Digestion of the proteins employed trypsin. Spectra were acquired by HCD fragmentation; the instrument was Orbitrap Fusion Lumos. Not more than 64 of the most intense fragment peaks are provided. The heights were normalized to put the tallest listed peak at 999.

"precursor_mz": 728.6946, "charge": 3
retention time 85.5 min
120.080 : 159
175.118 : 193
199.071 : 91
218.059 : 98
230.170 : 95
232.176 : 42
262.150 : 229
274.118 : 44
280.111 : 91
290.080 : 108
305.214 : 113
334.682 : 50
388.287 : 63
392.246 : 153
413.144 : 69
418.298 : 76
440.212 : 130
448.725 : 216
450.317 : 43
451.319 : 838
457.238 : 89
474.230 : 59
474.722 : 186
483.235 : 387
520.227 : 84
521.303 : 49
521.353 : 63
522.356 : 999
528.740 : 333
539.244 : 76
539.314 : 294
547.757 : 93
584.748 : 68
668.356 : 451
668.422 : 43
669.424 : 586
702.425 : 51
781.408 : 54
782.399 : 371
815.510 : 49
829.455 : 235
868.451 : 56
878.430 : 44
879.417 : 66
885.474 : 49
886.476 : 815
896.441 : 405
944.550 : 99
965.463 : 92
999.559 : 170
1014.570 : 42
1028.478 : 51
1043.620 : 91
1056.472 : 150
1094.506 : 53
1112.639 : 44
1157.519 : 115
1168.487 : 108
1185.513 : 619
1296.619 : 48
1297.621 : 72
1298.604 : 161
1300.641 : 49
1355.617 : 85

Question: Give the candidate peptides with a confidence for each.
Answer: (+304.21)-SFENNC(+57.02)EIGC(+57.02)FAK(+304.21) [0.99]

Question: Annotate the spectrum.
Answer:
- F immonium, 120.080
- internal GC(+57.02), 218.059
- internal C(+57.02)E, 290.080
- whole tag, 305.214
- b1, 392.246
- y1, 451.319
- b2-18, 521.303
- y2, 522.356
- b2, 539.314
- b3, 668.356
- y3, 669.424
- b4, 782.399
- y4, 829.455
- a5, 868.451
- b5-18, 878.430
- b5-17, 879.417
- y5, 886.476
- b5, 896.441
- y6, 999.559
- a6, 1028.478
- b6, 1056.472
- a7, 1157.519
- b7-17, 1168.487
- b7, 1185.513
- b8, 1298.604
- b9, 1355.617